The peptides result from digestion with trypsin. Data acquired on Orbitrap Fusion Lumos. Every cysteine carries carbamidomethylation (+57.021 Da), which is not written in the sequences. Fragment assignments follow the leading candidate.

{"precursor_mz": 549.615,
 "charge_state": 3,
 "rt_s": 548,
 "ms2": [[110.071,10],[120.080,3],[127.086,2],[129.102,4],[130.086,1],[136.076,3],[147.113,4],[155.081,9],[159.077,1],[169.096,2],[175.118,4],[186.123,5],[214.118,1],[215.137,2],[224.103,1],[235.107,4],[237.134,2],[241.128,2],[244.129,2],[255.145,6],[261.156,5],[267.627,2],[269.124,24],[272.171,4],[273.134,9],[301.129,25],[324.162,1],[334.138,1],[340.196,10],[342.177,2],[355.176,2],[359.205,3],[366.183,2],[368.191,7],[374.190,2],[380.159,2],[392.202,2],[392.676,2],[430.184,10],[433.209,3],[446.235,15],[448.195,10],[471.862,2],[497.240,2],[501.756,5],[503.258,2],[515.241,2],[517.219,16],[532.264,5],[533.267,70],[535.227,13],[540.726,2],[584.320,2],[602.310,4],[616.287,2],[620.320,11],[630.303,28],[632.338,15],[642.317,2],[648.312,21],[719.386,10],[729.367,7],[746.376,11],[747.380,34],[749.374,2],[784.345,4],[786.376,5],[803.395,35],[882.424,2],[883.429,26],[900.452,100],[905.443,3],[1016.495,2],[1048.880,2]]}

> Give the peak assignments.
110.071 -> imm. H; 120.080 -> imm. F; 127.086 -> int(PG-CO); 136.076 -> imm. Y; 155.081 -> int(PG); 175.118 -> y1; 186.123 -> int(NV-CO); 214.118 -> int(NV); 235.107 -> int(FS); 255.145 -> y2-NH3; 269.124 -> int(PGN); 272.171 -> y2; 273.134 -> a2; 301.129 -> b2; 342.177 -> y3-NH3; 359.205 -> y3; 368.191 -> int(VPGN); 374.190 -> b6^2; 430.184 -> b3-H2O; 446.235 -> y4; 448.195 -> b3; 517.219 -> b4-H2O; 533.267 -> y5; 535.227 -> b4; 620.320 -> a5; 630.303 -> b5-H2O; 632.338 -> y6; 648.312 -> b5; 719.386 -> a6; 729.367 -> b6-H2O; 746.376 -> y7; 747.380 -> b6; 786.376 -> y8-NH3; 803.395 -> y8; 900.452 -> y9

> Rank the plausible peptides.
1. HYFSIVPGNVSSSPR (0.99)

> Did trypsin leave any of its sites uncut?
Count: 0.

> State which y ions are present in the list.
y1, y2, y3, y4, y5, y6, y7, y8 and y9.